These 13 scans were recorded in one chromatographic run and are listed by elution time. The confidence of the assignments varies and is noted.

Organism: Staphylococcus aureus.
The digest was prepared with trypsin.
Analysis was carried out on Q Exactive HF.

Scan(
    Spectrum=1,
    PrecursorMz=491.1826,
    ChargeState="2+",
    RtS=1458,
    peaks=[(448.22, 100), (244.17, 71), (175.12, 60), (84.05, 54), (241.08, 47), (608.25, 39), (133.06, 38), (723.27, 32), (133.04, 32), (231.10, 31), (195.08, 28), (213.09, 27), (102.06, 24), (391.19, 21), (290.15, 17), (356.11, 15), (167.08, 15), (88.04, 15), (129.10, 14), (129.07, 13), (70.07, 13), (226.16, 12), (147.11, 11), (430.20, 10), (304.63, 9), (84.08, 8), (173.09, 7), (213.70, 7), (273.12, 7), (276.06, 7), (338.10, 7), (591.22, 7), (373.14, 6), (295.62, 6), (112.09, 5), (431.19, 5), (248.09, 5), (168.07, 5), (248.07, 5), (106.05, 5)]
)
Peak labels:
m/z 175.12: y1 +R
m/z 290.15: y2 +D
m/z 391.19: y3 +T
m/z 448.22: y4 +G
m/z 608.25: y5 +C[Carbamidomethyl]
m/z 304.63: y5 2+
m/z 723.27: y6 +D
m/z 273.12: y2-NH3
m/z 430.20: y4-H2O
m/z 431.19: y4-NH3
m/z 591.22: y5-NH3
m/z 295.62: y5-H2O 2+
m/z 241.08: b2-H2O
m/z 356.11: b3-H2O
m/z 102.06: a1
m/z 231.10: a2
m/z 248.07: DC[Carbamidomethyl]-CO internal
m/z 276.06: DC[Carbamidomethyl] internal
m/z 84.05: immonium E-H2O
m/z 88.04: immonium D
m/z 112.09: immonium R-NH3
m/z 133.04: immonium C(cam)
Hits:
1. EEDC[Carbamidomethyl]GTDR, 0.99
Molecular formula: C35H56N12O19S; Theoretical neutral mass: 980.3505 Da

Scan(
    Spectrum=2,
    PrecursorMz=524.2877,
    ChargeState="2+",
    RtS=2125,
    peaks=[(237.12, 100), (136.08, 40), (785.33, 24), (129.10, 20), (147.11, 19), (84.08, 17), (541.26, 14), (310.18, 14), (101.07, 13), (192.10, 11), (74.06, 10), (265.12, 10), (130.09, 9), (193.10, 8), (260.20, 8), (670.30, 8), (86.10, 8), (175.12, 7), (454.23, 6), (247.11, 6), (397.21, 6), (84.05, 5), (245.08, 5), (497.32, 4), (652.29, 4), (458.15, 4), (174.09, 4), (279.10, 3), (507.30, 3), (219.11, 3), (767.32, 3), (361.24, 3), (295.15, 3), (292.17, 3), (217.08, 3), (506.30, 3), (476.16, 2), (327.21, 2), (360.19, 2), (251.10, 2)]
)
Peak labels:
m/z 147.11: y1 +K
m/z 129.10: y1-H2O
m/z 130.09: y1-NH3
m/z 84.05: immonium E-H2O
m/z 84.08: immonium K-NH3
m/z 86.10: immonium L/I
Hits:
1. KDSIAVESAK, 0.60

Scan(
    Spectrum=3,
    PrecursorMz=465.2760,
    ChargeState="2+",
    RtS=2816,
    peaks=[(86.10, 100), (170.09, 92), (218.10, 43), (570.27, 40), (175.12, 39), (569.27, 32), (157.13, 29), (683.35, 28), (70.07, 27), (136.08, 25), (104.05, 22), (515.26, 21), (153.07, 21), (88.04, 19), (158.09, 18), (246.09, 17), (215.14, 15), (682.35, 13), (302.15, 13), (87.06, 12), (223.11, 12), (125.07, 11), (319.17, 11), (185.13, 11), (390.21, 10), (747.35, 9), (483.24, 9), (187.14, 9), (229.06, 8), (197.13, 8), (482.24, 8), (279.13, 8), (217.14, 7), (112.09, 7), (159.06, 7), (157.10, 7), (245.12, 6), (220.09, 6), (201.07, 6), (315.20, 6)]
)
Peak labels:
m/z 215.14: b2 +IT
m/z 197.13: b2-H2O
m/z 187.14: a2
m/z 86.10: immonium L/I
m/z 87.06: immonium N
Hits:
1. ITINGNVAK, 0.60

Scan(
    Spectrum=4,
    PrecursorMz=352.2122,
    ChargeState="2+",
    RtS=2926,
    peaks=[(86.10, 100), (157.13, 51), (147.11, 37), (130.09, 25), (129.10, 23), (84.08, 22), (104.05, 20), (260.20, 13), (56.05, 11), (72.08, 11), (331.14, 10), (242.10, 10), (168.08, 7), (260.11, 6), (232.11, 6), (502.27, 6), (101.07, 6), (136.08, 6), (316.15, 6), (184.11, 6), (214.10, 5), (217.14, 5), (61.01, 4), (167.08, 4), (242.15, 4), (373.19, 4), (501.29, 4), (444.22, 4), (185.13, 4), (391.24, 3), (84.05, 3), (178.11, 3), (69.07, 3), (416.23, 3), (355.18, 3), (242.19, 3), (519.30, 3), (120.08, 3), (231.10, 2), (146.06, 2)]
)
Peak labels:
m/z 147.11: y1 +K
m/z 260.20: y2 +L
m/z 519.30: y5 +GMA
m/z 185.13: b2 +AL
m/z 242.15: b3 +G
m/z 373.19: b4 +M
m/z 444.22: b5 +A
m/z 129.10: y1-H2O
m/z 130.09: y1-NH3
m/z 242.19: y2-H2O
m/z 502.27: y5-NH3
m/z 355.18: b4-H2O
m/z 157.13: a2
m/z 416.23: a5
m/z 260.11: GMA internal
m/z 84.08: immonium K-NH3
m/z 86.10: immonium L/I
m/z 104.05: immonium M
Hits:
1. ALGMALK, 0.65

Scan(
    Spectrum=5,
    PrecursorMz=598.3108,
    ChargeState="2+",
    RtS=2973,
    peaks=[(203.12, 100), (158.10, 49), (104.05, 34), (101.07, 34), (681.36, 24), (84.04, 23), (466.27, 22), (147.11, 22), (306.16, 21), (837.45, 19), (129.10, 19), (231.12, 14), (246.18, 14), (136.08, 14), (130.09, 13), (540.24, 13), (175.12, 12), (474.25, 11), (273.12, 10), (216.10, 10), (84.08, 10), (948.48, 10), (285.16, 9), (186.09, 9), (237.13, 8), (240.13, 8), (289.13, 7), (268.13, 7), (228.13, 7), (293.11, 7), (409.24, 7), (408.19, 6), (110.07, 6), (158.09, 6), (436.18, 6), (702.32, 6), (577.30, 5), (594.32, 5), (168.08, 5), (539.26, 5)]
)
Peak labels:
m/z 147.11: y1 +K
m/z 246.18: y2 +V
m/z 409.24: y3 +Y
m/z 466.27: y4 +G
m/z 594.32: y5 +Q
m/z 681.36: y6 +S
m/z 837.45: y8 +GV
m/z 231.12: b2 +MV
m/z 129.10: y1-H2O
m/z 130.09: y1-NH3
m/z 577.30: y5-NH3
m/z 948.48: y9-NH3
m/z 474.25: y9-H2O 2+
m/z 203.12: a2
m/z 158.09: QG-CO internal
m/z 186.09: QG internal
m/z 216.10: SQ internal
m/z 228.13: VQ internal
m/z 273.12: SQG internal
m/z 285.16: VQG internal
m/z 436.18: SQGY internal
m/z 84.04: immonium Q-NH3
m/z 84.08: immonium K-NH3
m/z 101.07: immonium Q
m/z 104.05: immonium M
m/z 136.08: immonium Y
Hits:
1. MVQGVSQGYVK, 0.99
Molecular formula: C52H86N14O16S; Theoretical neutral mass: 1194.6067 Da

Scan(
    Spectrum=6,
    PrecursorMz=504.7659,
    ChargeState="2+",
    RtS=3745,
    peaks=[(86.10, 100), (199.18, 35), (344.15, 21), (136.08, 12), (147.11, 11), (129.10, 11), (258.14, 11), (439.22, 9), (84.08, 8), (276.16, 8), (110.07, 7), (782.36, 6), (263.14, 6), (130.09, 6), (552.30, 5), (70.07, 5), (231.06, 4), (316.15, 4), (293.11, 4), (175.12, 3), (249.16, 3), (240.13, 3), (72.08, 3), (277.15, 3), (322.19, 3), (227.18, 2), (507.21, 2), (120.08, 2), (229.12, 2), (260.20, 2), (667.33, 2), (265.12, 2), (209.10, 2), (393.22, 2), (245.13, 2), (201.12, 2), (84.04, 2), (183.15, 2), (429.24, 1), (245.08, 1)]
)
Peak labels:
m/z 147.11: y1 +K
m/z 276.16: y2 +E
m/z 439.22: y3 +Y
m/z 552.30: y4 +L
m/z 667.33: y5 +D
m/z 782.36: y6 +D
m/z 227.18: b2 +LI
m/z 129.10: y1-H2O
m/z 130.09: y1-NH3
m/z 258.14: y2-H2O
m/z 199.18: a2
m/z 201.12: ID-CO internal
m/z 229.12: ID internal
m/z 231.06: DD internal
m/z 249.16: LY-CO internal
m/z 265.12: YE-CO internal
m/z 277.15: LY internal
m/z 293.11: YE internal
m/z 344.15: IDD internal
m/z 507.21: DDLY internal
m/z 84.04: immonium E-H2O
m/z 84.08: immonium K-NH3
m/z 86.10: immonium L/I
m/z 136.08: immonium Y
Hits:
1. LIDDLYEK, 0.98
Molecular formula: C46H73N9O16; Theoretical neutral mass: 1007.5175 Da

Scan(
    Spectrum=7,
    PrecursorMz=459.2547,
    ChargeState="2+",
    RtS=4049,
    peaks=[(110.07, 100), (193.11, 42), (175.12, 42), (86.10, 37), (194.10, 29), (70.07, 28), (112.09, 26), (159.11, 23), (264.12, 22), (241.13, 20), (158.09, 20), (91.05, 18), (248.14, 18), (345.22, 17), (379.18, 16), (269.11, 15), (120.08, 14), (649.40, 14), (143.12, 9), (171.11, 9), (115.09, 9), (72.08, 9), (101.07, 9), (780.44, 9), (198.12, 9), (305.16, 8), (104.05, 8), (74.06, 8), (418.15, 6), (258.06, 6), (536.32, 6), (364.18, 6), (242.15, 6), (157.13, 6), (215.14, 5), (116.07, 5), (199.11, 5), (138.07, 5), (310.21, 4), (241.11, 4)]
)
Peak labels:
m/z 175.12: y1 +R
m/z 536.32: y4 +TLF
m/z 649.40: y5 +L
m/z 780.44: y6 +M
m/z 269.11: b2 +HM
m/z 158.09: y1-NH3
m/z 305.16: y2-NH3
m/z 364.18: b3-H2O
m/z 241.11: a2
m/z 215.14: LT internal
m/z 74.06: immonium T
m/z 86.10: immonium L/I
m/z 104.05: immonium M
m/z 110.07: immonium H
m/z 112.09: immonium R-NH3
m/z 120.08: immonium F
Hits:
1. HMLTLFR, 0.99
Molecular formula: C42H68N12O9S; Theoretical neutral mass: 916.4953 Da

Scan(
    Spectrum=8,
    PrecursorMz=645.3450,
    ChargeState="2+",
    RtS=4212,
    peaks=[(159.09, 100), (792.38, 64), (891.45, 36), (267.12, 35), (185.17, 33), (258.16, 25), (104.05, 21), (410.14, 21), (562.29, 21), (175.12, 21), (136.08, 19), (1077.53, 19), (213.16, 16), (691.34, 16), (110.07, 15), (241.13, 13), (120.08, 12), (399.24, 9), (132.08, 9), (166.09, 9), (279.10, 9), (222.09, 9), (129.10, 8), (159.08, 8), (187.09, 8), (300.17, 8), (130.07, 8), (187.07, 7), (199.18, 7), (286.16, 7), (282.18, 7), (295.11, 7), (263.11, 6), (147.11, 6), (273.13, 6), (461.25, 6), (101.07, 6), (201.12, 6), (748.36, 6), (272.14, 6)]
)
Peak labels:
m/z 175.12: y1 +R
m/z 461.25: y4 +TAN
m/z 562.29: y5 +T
m/z 691.34: y6 +E
m/z 792.38: y7 +T
m/z 891.45: y8 +V
m/z 1077.53: y9 +W
m/z 213.16: b2 +VL
m/z 399.24: b3 +W
m/z 272.14: y2-NH3
m/z 273.13: y5-NH3 2+
m/z 185.17: a2
m/z 201.12: VT internal
m/z 258.16: WV-CO internal
m/z 286.16: WV internal
m/z 300.17: LW internal
m/z 159.09: immonium W
Hits:
1. VLWVTETTANR, 0.99
Molecular formula: C57H92N16O18; Theoretical neutral mass: 1288.6776 Da

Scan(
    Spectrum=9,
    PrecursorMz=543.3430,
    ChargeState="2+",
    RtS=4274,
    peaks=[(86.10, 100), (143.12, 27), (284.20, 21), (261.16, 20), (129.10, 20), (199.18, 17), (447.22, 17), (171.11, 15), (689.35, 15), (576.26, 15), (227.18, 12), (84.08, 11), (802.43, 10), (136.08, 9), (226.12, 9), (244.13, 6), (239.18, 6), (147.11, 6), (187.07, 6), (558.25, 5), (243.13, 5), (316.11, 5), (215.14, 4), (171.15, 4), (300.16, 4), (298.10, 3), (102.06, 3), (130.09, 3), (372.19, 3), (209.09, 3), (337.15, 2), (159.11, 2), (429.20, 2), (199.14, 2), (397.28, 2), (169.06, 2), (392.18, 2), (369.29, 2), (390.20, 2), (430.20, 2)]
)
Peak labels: none made
Hits: no confident match

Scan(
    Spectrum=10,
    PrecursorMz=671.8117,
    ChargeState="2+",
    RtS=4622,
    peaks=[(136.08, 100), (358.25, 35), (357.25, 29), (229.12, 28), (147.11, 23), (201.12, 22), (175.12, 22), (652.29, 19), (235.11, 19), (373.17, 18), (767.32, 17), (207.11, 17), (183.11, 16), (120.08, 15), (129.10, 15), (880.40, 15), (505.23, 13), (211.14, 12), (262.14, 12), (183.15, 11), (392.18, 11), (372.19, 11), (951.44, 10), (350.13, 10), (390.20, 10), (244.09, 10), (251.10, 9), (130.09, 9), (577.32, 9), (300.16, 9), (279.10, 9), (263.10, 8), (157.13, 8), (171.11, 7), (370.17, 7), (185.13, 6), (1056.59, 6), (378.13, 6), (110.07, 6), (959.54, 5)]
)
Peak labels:
m/z 147.11: y1 +K
m/z 262.14: y2 +D
m/z 390.20: y3 +Q
m/z 505.23: y4 +D
m/z 652.29: y5 +F
m/z 767.32: y6 +D
m/z 880.40: y7 +L
m/z 951.44: y8 +A
m/z 229.12: b2 +LD
m/z 392.18: b3 +Y
m/z 129.10: y1-H2O
m/z 130.09: y1-NH3
m/z 372.19: y3-H2O
m/z 373.17: y3-NH3
m/z 201.12: a2
m/z 157.13: AL-CO internal
m/z 185.13: AL internal
m/z 207.11: YA-CO internal
m/z 235.11: YA internal
m/z 244.09: DQ internal
m/z 251.10: DY-CO internal
m/z 263.10: DF internal
m/z 279.10: DY internal
m/z 300.16: ALD internal
m/z 350.13: DYA internal
m/z 378.13: DFD internal
m/z 120.08: immonium F
m/z 136.08: immonium Y
Hits:
1. LDYALDFDQDK, 0.99
Molecular formula: C60H87N13O22; Theoretical neutral mass: 1341.6089 Da

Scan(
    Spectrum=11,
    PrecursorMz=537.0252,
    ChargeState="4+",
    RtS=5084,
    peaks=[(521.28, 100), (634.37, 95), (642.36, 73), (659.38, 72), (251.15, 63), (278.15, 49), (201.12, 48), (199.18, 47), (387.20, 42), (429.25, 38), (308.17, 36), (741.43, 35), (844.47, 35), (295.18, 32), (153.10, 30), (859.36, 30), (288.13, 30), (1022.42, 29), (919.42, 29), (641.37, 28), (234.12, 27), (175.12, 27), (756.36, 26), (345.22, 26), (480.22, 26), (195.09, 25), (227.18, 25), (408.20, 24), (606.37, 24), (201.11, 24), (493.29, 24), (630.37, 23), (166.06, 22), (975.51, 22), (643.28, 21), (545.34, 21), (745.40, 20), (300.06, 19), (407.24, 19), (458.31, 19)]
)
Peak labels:
m/z 278.15: y2 +MK
m/z 756.36: y6
m/z 919.42: y7 +Y
m/z 251.15: b2 +IH
m/z 308.17: b3 +G
m/z 407.24: b4 +V
m/z 521.28: b5 +N
m/z 634.37: b6 +L
m/z 844.47: b8-H2O
m/z 493.29: a5
m/z 606.37: a6
m/z 408.20: HGVN internal
m/z 480.22: DINH internal
Hits:
1. IHGVNLIDINHYSEYVMK, 0.90
Molecular formula: C97H149N25O28S; Theoretical neutral mass: 2144.0725 Da

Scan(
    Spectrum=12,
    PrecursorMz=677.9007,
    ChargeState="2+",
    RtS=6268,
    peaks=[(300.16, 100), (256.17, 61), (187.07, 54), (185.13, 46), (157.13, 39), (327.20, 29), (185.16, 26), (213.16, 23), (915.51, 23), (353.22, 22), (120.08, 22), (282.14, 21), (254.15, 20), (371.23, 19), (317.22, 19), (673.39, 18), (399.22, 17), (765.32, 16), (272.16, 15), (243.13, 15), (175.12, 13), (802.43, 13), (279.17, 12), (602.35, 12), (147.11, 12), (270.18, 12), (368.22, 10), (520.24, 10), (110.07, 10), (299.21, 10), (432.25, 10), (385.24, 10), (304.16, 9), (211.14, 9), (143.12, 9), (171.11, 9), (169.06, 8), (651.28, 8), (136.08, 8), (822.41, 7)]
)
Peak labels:
m/z 147.11: y1 +K
m/z 317.22: y3 +GI
m/z 432.25: y4 +D
m/z 602.35: y6 +GL
m/z 673.39: y7 +A
m/z 802.43: y8 +E
m/z 915.51: y9 +L
m/z 185.13: b2 +AL
m/z 256.17: b3 +A
m/z 327.20: b4 +A
m/z 299.21: y3-H2O
m/z 157.13: a2
m/z 399.22: LDGI internal
Hits:
1. ALAAILEAGLDGIK, 0.99
Molecular formula: C61H107N15O19; Theoretical neutral mass: 1353.7868 Da
Another precursor seems to contribute: NQITHIDFLAINMSEER, 3+, precursor 677.67. Ions: y1 175.12, y2 304.16, y4 520.24, y5 651.28, y6 765.32, b7 822.41

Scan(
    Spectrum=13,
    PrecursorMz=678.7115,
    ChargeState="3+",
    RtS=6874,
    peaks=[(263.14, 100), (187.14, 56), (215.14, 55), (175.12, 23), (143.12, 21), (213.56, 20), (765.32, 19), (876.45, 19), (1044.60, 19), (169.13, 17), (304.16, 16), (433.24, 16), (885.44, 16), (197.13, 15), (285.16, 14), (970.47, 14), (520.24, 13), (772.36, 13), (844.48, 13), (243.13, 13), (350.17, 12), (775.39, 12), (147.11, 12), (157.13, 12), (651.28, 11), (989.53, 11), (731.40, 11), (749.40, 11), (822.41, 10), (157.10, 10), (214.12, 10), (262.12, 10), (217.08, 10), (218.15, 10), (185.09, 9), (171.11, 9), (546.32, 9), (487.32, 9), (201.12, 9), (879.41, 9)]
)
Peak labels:
m/z 147.11: y1 +K
m/z 218.15: y2 +A
m/z 433.24: y4 +SQ
m/z 546.32: y5 +L
m/z 775.39: y7 +ND
m/z 876.45: y8 +T
m/z 989.53: y9 +L
m/z 157.10: b2 +VG
m/z 304.16: b3 +F
m/z 201.12: y2-NH3
Hits:
1. VGFITITDVVLTNDLSQAK, 0.99
Molecular formula: C91H152N22O30; Theoretical neutral mass: 2033.1045 Da
Another precursor seems to contribute: NQITHIDFLAINMSEER, 3+, precursor 677.67. Ions: y1 175.12, y4 520.24, y5 651.28, y6 765.32, b7 822.41